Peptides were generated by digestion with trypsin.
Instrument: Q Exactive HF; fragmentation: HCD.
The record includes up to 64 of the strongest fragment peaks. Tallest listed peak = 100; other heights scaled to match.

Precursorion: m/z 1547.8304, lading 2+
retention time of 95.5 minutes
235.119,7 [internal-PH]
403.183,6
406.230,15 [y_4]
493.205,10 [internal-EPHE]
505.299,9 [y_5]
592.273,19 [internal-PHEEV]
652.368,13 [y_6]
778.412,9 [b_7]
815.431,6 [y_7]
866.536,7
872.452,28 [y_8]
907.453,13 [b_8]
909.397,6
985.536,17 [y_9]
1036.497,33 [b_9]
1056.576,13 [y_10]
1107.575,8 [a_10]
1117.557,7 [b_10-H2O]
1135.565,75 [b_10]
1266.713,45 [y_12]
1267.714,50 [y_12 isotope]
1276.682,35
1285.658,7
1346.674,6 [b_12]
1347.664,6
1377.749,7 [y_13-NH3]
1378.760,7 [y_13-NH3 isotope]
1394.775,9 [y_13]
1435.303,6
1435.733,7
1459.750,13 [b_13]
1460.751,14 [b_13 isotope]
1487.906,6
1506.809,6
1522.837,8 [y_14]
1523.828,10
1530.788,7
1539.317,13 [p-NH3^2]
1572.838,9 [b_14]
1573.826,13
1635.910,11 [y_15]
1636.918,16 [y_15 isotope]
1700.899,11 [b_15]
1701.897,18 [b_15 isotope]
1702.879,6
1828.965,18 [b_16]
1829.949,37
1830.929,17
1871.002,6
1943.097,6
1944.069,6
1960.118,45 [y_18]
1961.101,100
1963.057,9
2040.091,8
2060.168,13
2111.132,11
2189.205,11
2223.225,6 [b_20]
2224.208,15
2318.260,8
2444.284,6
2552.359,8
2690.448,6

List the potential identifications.
LLSTEPHEEVPNILQQPLALGYFVSTAK (prob. 99%)

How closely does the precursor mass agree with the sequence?
The calculated m/z is 1547.8266, so the error is +2.5 ppm.

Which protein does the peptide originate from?
Mediator of RNA polymerase II transcription subunit 13 (MED13, Q9UHV7), residues 2046 to 2073.